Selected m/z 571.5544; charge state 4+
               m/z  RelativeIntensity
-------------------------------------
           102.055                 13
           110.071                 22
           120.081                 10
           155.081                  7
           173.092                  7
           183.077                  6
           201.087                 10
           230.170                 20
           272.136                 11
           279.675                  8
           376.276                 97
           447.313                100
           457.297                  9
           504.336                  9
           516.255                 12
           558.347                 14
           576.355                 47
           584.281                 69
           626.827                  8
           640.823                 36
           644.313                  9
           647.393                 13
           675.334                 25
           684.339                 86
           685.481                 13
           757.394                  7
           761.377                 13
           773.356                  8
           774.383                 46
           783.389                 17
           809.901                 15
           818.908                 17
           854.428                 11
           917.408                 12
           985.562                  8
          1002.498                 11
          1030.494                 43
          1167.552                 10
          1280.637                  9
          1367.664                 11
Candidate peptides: {"RDPFQESGLHLSPTAAEAK(tmt)": "99%"}
Modified residues: a TMT 6/10/11-plex tag on K19 | Formula: C97[13C]4H160N27[15N]O32 | Calculated mass: 2282.1858 Da | Matched intensity: 93% | Cleavages seen: 14 of 18 | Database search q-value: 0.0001 | Organism: Felis catus | Observed mass: 2282.188 Da
Fragment annotation: Imm-E 102.055, Imm-H 110.071, Imm-F 120.081, TA-H2O internal 155.081, TA internal 173.092, AE-H2O internal 183.077, AE internal 201.087, cleaved tag 230.170, b2 272.136, y3-H2O++ 279.675, y1 376.276, y2 447.313, b4 516.255, y3-H2O 558.347, y3 576.355, b10++ 584.281, b11++ 640.823, b5 644.313, y4 647.393, b12-H2O++ 675.334, b12++ 684.339, b6 773.356, b14-H2O++ 774.383, b14++ 783.389, b15-H2O++ 809.901, b15++ 818.908, b16++ 854.428, b8 917.408, a9 1002.498, b9 1030.494, b10 1167.552, b11 1280.637, b12 1367.664

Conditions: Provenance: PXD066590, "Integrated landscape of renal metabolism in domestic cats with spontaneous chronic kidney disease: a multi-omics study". The sample comes from Felis catus. Recorded for this sample: material: kidney medulla. Digestion protease: trypsin. Instrument used: Orbitrap Fusion Lumos.